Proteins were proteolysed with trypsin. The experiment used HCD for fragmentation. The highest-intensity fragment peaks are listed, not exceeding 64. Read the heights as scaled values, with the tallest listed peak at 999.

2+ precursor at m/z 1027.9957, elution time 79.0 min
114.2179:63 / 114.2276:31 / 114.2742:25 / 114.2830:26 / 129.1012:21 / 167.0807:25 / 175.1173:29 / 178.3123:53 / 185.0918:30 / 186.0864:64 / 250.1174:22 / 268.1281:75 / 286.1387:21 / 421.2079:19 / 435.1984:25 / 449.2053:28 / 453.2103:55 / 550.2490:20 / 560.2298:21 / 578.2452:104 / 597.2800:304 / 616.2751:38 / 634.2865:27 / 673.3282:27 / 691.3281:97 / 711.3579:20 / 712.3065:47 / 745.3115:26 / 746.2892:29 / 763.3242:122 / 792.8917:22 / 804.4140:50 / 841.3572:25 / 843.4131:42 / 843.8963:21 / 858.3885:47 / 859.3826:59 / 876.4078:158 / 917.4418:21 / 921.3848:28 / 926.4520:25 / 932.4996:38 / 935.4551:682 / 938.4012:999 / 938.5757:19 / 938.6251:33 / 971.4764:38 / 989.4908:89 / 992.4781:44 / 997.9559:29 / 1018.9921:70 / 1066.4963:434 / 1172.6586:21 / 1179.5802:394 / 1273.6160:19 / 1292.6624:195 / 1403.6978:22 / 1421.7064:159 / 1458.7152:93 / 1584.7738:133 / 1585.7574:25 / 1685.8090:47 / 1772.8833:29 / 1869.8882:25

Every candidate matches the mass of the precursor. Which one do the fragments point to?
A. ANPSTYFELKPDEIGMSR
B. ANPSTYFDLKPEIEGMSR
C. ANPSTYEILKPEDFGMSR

Option C. Matched b and y ions: 13 for A, 13 for B and 23 for C.

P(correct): 0.99
Annotation: 167.0807 -> int(PS-H2O), 175.1173 -> y1+, 185.0918 -> int(PS), 186.0864 -> b2+, 268.1281 -> int(PST-H2O), 286.1387 -> int(PST), 449.2053 -> int(PSTY), 453.2103 -> b5-H2O+, 578.2452 -> int(PSTYE), 597.2800 -> y5+, 616.2751 -> b6-H2O+, 634.2865 -> b6+, 691.3281 -> int(PSTYEI), 711.3579 -> y12++, 712.3065 -> y6+, 745.3115 -> b7-H2O+, 763.3242 -> b7+, 792.8917 -> y13++, 841.3572 -> y7+, 843.4131 -> y14++, 859.3826 -> b8-NH3+, 876.4078 -> b8+, 926.4520 -> y16-H2O++, 935.4551 -> y16++, 938.4012 -> y8+, 971.4764 -> b9-H2O+, 989.4908 -> b9+, 992.4781 -> y17++, 1018.9921 -> precursor-H2O++, 1066.4963 -> y9+, 1179.5802 -> y10+, 1292.6624 -> y11+, 1403.6978 -> y12-H2O+, 1421.7064 -> y12+, 1458.7152 -> b13+, 1584.7738 -> y13+, 1685.8090 -> y14+, 1869.8882 -> y16+